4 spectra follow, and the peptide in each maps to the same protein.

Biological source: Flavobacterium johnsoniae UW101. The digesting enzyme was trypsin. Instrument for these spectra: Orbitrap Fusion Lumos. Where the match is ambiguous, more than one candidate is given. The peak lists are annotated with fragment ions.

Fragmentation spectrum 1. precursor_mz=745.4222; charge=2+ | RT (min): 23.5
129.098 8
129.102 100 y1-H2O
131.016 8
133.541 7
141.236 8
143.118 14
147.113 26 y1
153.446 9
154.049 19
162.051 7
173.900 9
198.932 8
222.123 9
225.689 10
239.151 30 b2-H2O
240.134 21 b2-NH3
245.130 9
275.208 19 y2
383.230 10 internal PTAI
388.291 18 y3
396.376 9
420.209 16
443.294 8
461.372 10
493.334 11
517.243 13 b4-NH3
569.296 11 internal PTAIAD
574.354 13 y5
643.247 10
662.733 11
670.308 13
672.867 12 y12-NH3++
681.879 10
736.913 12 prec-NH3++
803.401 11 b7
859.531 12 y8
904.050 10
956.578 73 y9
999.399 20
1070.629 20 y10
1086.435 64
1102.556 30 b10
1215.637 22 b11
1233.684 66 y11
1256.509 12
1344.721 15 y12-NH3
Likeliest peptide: KQYNPTAIADLKK
Probability: 0.99

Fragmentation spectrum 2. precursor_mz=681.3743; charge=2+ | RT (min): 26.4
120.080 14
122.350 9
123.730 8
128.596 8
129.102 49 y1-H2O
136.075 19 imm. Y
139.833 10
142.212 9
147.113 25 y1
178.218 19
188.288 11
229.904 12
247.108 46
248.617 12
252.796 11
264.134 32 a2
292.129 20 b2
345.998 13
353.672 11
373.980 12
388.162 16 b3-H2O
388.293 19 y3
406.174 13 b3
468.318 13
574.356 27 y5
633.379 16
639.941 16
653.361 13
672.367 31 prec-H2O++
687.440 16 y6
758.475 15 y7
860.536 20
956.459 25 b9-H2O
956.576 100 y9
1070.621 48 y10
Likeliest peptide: QYNPTAIADLKK
Probability: 0.99

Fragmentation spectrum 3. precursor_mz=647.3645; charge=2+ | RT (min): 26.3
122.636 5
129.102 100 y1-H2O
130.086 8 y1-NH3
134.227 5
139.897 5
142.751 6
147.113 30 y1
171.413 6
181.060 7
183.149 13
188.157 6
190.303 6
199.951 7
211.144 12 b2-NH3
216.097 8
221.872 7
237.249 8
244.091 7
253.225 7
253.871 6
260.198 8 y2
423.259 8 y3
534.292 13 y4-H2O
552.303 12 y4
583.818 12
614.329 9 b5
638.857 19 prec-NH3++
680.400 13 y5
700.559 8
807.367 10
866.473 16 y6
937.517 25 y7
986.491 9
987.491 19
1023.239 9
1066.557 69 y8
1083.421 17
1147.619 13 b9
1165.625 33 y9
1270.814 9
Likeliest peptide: KVEAWKEYLK
Probability: 0.99

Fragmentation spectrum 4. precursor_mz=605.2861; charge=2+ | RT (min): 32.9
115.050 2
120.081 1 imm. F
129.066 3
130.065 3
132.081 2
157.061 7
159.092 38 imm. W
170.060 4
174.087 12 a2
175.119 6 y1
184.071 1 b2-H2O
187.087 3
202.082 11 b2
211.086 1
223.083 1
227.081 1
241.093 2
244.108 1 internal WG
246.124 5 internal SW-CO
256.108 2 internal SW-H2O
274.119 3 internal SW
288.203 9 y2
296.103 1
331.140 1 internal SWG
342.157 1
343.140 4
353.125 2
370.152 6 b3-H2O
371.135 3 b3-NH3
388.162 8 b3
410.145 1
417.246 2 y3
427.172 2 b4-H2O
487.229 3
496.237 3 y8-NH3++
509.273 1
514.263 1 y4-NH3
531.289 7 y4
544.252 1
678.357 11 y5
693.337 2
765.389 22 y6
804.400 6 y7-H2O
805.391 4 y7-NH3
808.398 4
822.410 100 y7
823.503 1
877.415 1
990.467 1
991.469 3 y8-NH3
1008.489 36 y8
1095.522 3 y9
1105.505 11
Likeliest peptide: NSWGSFNELR
Probability: 0.99

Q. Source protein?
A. PgPepO oligopeptidase peptidase family M13 (Fjoh_0959, A5FLC8).

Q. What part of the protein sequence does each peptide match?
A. NSWGSFNELR (79-88), KQYNPTAIADLKK (263-275), QYNPTAIADLKK (264-275), KVEAWKEYLK (316-325).

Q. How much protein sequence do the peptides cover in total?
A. That is 33 of 698 residues, so 5%.